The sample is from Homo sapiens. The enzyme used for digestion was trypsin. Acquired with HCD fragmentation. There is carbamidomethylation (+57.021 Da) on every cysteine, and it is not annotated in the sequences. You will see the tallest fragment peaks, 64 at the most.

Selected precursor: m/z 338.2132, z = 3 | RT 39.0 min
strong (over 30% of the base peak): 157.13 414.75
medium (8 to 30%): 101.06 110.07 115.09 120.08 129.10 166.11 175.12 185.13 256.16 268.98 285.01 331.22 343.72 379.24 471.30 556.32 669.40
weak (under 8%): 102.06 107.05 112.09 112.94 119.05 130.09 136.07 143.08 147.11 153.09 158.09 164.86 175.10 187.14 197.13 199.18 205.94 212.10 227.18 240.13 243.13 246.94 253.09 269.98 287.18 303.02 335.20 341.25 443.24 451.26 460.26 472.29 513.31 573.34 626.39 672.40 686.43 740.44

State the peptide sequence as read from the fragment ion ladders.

Neutral precursor mass: 1011.618 Da, from m/z 338.2132 at charge 3+.

Series: y; read from: C-terminus; start: water plus a proton (19.018):
y1 175.12: +156.10 = R
y2 331.22: +156.10 = R
y3 460.26: +129.04 = E
y4 573.34: +113.08 = L/I
y5 686.43: +113.09 = L/I
What remains between the final y ion and the whole peptide (MH+)? 326.20 = a stretch that the mass alone does not identify

Start at 1.007 (a proton) and follow the b series from the N-terminus:
b2 185.13: +184.12 = possibly A + L/I (order not shown)
b3 256.16: +71.03 = A

b 256.16 plus y 686.43 differs from the neutral mass plus two protons by 71.04 = A

What the steps support is <184.12>AALLERR; they leave the rest open. L is written for L/I.

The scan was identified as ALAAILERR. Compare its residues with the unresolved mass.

The gap of 184.12 is AL, calculated 184.121.
Total: 1011.619 Da calculated, 1011.618 Da from the precursor.

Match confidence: 99%
Peak assignments: {"imm E": 102.06, "imm R-NH3": 112.09, "AA-CO internal": 115.09, "AA internal": 143.08, "a2": 157.13, "y1-NH3": 158.09, "y2 2+": 166.11, "y1": 175.12, "b2": 185.13, "IL-CO internal": 199.18, "IL internal": 227.18, "LE internal": 243.13, "b3": 256.16, "y4 2+": 287.18, "y2": 331.22, "y5-NH3 2+": 335.20, "y5 2+": 343.72, "y6 2+": 379.24, "y7 2+": 414.75, "y3-NH3": 443.24, "y3": 460.26, "y8 2+": 471.30, "y4-NH3": 556.32, "y4": 573.34, "y5-NH3": 669.40, "y5": 686.43, "y6-NH3": 740.44}